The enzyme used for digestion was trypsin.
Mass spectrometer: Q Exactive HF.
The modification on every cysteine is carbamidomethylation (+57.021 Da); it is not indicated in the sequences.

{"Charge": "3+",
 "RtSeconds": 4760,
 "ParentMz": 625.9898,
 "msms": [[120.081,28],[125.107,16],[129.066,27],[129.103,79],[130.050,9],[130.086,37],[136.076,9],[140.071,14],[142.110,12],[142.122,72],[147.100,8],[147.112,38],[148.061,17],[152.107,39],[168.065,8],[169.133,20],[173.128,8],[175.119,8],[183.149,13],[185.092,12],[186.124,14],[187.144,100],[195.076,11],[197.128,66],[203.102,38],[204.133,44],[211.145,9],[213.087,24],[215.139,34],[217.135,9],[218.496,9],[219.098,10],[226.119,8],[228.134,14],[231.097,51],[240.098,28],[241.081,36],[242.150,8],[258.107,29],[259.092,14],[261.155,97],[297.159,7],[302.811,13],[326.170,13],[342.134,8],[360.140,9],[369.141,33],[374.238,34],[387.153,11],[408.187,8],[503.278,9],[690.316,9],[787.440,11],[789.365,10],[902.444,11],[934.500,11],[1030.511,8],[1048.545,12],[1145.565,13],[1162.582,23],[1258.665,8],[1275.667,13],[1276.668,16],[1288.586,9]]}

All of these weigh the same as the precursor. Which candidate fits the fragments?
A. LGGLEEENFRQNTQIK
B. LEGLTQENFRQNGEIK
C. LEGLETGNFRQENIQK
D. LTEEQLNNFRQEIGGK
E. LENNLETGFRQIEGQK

(D)

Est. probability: 99%
Ion assignments: 187.144 is a2, 261.155 is y3, 129.103 is y1-H2O, 197.128 is b2-H2O, 231.097 is int(TE), 204.133 is y2, 147.112 is y1, 203.102 is int(TE-CO), 130.086 is y1-NH3, 241.081 is int(EE-H2O), 215.139 is b2, 374.238 is y4, 258.107 is int(EQ), 120.081 is imm. F, 240.098 is int(EQ-H2O), 213.087 is int(TE-H2O), 1162.582 is y10, 1276.668 is y11+i, 186.124 is y2-H2O, 259.092 is int(EE), 228.134 is int(LN), 1145.565 is y10-NH3, 326.170 is b3-H2O, 1275.667 is y11, 1048.545 is y9, 787.440 is y7, 934.500 is y8, 360.140 is int(TEE), 503.278 is y5, 1258.665 is y11-NH3, 242.150 is int(QL)